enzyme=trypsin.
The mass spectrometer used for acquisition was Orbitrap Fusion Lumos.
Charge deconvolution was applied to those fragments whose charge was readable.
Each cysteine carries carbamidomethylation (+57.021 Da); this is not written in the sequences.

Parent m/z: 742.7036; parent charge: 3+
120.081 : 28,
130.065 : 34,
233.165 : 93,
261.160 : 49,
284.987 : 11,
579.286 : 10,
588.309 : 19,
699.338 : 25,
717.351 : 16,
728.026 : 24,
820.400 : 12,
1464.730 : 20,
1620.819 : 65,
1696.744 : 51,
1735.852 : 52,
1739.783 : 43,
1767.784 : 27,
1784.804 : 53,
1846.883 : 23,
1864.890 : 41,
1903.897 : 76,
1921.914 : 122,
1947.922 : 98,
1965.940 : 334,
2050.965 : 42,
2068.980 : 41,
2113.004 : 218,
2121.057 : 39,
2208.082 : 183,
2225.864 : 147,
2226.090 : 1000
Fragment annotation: no assignments
Match: none found
Measured neutral mass: 2225.089 Da